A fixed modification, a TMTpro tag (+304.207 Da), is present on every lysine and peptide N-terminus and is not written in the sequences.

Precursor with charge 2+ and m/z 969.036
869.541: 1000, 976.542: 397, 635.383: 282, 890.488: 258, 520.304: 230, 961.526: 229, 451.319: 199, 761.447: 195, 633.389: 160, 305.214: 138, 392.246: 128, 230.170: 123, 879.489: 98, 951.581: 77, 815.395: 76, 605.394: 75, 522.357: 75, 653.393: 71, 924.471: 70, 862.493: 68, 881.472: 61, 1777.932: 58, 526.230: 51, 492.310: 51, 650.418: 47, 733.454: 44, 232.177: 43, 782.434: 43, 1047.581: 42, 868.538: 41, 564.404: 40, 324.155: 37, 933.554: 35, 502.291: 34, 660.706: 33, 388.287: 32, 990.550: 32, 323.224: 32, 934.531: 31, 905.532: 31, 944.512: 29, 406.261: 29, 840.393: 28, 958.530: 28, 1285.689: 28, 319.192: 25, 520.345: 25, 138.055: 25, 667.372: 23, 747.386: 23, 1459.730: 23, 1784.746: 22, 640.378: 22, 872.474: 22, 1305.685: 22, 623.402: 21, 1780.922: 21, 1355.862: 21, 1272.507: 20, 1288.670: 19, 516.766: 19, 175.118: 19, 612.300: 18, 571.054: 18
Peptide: SQLQEAPPEW[Oxidation]K
Confidence: 90%
Lower-ranked matches: none close
Formula: C75[13C]14H139N17[15N]4O26 | Theoretical neutral mass: 1936.0551 Da | Share of listed intensity explained: 54% | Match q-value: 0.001 | Protein match: Fibrinogen alpha chain (Fga, E9PV24)
Fragment annotation:
mz,ion
451.32,y1
653.39,y2
782.43,y3
879.49,y4
976.54,y5
1047.58,y6
392.25,b1
520.30,b2
633.39,b3
761.45,b4
890.49,b5
961.53,b6
635.38,y2-H2O
958.53,y5-H2O
502.29,b2-H2O
872.47,b5-H2O
492.31,a2
605.39,a3
733.45,a4
862.49,a5
324.16,int PPE
526.23,int PPEW[Oxidation]
305.21,tag ion

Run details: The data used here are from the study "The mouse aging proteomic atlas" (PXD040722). This one is from Mus musculus. Experimental condition: strain: C57BL/6J; genotype: wild type; mixed in run: ages 6, 15, 24 and 30 months. Proteins were digested with trypsin. Run on Orbitrap Fusion Lumos.